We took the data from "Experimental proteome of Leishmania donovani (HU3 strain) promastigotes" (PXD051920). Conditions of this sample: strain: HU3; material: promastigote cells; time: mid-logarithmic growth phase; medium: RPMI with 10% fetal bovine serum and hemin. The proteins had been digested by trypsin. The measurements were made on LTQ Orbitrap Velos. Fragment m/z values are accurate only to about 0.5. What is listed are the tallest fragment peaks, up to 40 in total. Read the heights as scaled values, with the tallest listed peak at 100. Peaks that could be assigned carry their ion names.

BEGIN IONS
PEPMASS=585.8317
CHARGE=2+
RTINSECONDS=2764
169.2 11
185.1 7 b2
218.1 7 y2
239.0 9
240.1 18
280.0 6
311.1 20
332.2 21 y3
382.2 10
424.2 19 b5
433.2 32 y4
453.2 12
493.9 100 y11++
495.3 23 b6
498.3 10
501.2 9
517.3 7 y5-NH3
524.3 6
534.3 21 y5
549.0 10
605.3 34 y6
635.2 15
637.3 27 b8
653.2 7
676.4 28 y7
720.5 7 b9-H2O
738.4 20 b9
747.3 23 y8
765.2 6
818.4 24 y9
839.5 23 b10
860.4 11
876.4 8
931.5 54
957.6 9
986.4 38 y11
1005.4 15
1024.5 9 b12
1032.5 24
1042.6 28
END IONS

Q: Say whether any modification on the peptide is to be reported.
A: Modifications to report: none.

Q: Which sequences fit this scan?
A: AIPAAAAATTNAK (confidence 99%)

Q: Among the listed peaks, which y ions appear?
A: y2, y3, y4, y5, y6, y7, y8, y9 and y11.

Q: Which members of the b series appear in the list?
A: b2, b5, b6, b8, b9, b10 and b12.

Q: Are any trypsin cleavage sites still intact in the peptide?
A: It has none.